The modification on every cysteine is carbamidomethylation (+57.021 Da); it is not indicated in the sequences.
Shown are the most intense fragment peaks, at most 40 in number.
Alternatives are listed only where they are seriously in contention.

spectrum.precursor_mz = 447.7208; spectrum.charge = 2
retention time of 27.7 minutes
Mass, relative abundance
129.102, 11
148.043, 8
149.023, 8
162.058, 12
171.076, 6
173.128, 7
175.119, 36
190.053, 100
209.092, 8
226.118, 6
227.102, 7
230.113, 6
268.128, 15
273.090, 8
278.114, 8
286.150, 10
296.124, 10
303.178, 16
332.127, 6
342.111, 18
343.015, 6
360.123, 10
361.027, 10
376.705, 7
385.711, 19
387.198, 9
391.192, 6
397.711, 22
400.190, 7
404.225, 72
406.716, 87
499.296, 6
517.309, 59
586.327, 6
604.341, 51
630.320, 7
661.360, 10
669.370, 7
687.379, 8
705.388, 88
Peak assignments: 175.119 (y1 +R) | 303.178 (y2 +Q) | 404.225 (y3 +T) | 517.309 (y4 +L) | 604.341 (y5 +S) | 705.388 (y6 +T) | 190.053 (b1 +(ac)-M(ox)) | 286.150 (y2-17) | 387.198 (y3-17) | 499.296 (y4-18) | 586.327 (y5-18) | 687.379 (y6-18) | 227.102 (b2-64) | 273.090 (b2-18) | 360.123 (b3-18) | 162.058 (a1) | 230.113 (internal TQ)
ID: (ac)-M(ox)TSLTQR
Match probability: 99%
Mods: acetylation on the N-terminus and oxidation on M1 | Elemental formula: C35H63N11O14S | Calculated mass: 893.4277 Da | Cleavages seen: 6 of 6 | Taxon: Homo sapiens | Stretches of unproven order: none

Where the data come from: Taxon: Homo sapiens. Peptides were produced with trypsin as the protease. For these spectra the fragmentation method was HCD.